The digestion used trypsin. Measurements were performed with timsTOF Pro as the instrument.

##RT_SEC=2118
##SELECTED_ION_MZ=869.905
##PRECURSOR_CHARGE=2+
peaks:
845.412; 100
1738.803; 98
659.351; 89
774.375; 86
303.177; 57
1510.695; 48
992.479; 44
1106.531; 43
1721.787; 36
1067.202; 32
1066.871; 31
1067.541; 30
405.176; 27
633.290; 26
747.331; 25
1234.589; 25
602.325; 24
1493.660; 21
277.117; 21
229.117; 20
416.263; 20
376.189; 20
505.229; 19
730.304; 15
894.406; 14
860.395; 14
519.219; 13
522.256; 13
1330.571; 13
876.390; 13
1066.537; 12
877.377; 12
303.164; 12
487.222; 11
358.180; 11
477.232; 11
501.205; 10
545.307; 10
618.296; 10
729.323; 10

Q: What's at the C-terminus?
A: Arginine, written R.

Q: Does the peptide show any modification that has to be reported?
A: No modifications to list.

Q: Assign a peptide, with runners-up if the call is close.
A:
1. EVFEQNFADGGELGAR (prob. 99%)

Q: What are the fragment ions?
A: 229.12: b2 | 277.12: internal FE | 303.18: y3 | 358.18: b3-18 | 376.19: b3 | 405.18: internal FEQ | 416.26: y4 | 477.23: a4 | 487.22: b4-18 | 505.23: b4 | 519.22: internal FEQN | 545.31: y5 | 602.33: y6 | 633.29: b5 | 659.35: y7 | 729.32: b6-18 | 730.30: b6-17 | 747.33: b6 | 774.38: y8 | 845.41: y9 | 876.39: b7-18 | 877.38: b7-17 | 894.41: b7 | 992.48: y10 | 1106.53: y11 | 1234.59: y12 | 1493.66: b14 | 1510.70: y14 | 1738.80: parent

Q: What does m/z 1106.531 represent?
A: Assignment for m/z 1106.531: y11, i.e. the last 11 residues (NFADGGELGAR), charge 1+.